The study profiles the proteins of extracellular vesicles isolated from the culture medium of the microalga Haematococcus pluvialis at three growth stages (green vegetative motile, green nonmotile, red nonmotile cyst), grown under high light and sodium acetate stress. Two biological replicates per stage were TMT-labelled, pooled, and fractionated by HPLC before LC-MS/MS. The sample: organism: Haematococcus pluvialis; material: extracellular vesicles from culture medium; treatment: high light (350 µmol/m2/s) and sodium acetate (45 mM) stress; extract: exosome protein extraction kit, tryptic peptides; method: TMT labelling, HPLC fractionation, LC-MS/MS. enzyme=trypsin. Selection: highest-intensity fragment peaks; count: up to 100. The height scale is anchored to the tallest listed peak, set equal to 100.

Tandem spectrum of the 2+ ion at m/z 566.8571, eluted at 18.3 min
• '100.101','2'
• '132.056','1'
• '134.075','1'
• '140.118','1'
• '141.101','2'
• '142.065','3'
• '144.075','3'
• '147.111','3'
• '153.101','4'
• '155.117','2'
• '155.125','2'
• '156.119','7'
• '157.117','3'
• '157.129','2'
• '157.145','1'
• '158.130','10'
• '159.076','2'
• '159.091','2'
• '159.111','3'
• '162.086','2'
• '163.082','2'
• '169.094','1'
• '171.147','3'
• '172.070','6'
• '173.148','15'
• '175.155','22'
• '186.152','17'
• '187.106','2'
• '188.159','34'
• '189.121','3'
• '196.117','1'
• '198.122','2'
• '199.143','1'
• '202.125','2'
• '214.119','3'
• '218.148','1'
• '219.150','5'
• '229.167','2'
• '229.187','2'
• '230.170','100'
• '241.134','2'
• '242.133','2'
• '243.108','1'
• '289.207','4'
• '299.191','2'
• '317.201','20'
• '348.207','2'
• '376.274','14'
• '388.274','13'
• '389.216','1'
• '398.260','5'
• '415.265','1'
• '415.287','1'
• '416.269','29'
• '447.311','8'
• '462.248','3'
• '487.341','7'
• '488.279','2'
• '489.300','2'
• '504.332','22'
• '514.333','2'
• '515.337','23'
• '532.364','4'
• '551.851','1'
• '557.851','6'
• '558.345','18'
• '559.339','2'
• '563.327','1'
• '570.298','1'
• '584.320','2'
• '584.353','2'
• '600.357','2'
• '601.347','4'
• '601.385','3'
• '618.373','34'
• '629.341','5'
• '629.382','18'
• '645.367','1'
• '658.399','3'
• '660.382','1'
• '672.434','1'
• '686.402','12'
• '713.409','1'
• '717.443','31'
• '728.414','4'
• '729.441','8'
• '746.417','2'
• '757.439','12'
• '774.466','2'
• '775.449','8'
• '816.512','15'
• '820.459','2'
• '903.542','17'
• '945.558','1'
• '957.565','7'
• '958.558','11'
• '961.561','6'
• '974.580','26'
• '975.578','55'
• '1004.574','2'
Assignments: 230.170 -> cleaved tag; 243.108 -> int. NGA; 289.207 -> a1; 317.201 -> b1; 376.274 -> y1; 388.274 -> a2; 398.260 -> b2-18; 416.269 -> b2; 447.311 -> y2; 487.341 -> a3; 504.332 -> y3; 515.337 -> b3; 557.851 -> precursor-18^2+; 558.345 -> precursor-17^2+; 601.347 -> y4-17; 601.385 -> a4; 618.373 -> y4; 629.382 -> b4; 686.402 -> b5; 717.443 -> y5; 729.441 -> a6; 757.439 -> b6; 816.512 -> y6
Matches:
#1 [TMT6plex]-SVVNGAK[TMT6plex] | 99%
Molecular formula: C44[13C]8H91N11[15N]2O14
Calculated mass: 1131.7018 Da
Intensity explained: 52%
Bonds covered: 6 of 6
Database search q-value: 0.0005
Measured neutral mass: 1131.700 Da
Order not fixed by the main ion series: none